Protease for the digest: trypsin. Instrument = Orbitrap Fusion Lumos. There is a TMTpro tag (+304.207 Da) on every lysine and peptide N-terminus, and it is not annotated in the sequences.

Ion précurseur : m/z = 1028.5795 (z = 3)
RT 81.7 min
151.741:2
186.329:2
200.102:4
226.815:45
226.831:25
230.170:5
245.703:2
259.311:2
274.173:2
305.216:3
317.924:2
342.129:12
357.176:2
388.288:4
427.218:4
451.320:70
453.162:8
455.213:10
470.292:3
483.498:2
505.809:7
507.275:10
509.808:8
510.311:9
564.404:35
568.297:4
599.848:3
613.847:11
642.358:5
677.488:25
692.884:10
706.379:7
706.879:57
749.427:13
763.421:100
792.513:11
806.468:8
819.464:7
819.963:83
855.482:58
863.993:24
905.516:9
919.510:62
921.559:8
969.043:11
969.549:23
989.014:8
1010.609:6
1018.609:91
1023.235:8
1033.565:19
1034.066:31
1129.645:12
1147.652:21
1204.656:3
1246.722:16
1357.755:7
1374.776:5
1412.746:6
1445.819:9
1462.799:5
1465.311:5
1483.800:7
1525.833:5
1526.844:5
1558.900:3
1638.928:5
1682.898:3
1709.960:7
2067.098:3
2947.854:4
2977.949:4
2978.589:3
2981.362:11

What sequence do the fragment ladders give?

Precursor: m/z 1028.5795; charge: 3+; neutral mass: 3082.717 Da.

y series, read from the C-terminus, beginning at water plus a proton (19.018):
y1 451.320: +432.302 = K(+304.21)
y2 564.404: +113.084 = L/I
y3 677.488: +113.084 = L/I
y4 792.513: +115.025 = D
y5 921.559: +129.046 = E
y6 1018.609: +97.050 = P
y7 1147.652: +129.043 = E
y8 1246.722: +99.070 = V
y9 1374.776: +128.054 = Q
y10 1445.819: +71.043 = A
y11 1558.900: +113.081 = L/I
Delta mass, final y ion to intact peptide (MH+): 1524.82 = a stretch that the mass alone does not identify

With a proton (1.007) as the starting point, the b ladder from the N-terminus reads:
b2 507.275: +506.268 = a gap that may be A + M, or C + V, or D + S, after taking off the terminal +304.21 (this step gives no order)
b4 1010.609: +503.334 = a gap that may be A + K(+304.21) (this step gives no order)
b? 1412.746: +402.137 = a stretch that the mass alone does not identify
b? 1525.833: +113.087 = L/I
b? 1638.928: +113.095 = L/I
b? 1709.960: +71.032 = A

Putting the steps together: <gap 506.268><gap 503.334><gap 402.137>LLAQVEPEDLLK. This is not a full sequence. Each L may be isoleucine.

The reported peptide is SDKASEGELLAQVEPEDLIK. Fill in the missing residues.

(+304.21)-SD weighs 506.266, for the gap of 506.268.
K(+304.21)A weighs 503.339, for the gap of 503.334.
SEGE weighs 402.139, for the gap of 402.137.
Calculated mass 3082.722 Da; observed 3082.717 Da.

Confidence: 99%
Peak identities: {"internal AQ": 200.102, "cleaved tag": 305.216, "internal PED": 342.129, "internal QVE": 357.176, "y_1": 451.320, "internal VEPE": 455.213, "b_3²⁺": 470.292, "b_4²⁺": 505.809, "b_2": 507.275, "y_6²⁺": 509.808, "y_6²⁺ 13C": 510.311, "y_2": 564.404, "internal PEDLI": 568.297, "b_6²⁺": 613.847, "b_7²⁺": 642.358, "y_3": 677.488, "b_8²⁺": 706.879, "b_9²⁺": 763.421, "y_4": 792.513, "b_10²⁺": 819.963, "b_11²⁺": 855.482, "b_12²⁺": 919.510, "y_5": 921.559, "b_13²⁺": 969.043, "b_13²⁺ 13C": 969.549, "b_4": 1010.609, "y_6": 1018.609, "b_14²⁺": 1033.565, "b_14²⁺ 13C": 1034.066, "y_7-H2O": 1129.645, "y_7": 1147.652, "y_8": 1246.722, "y_9-NH3": 1357.755, "y_9": 1374.776, "b_8": 1412.746, "y_10": 1445.819, "b_9": 1525.833, "b_9 13C": 1526.844, "y_11": 1558.900, "b_10": 1638.928, "b_11": 1709.960}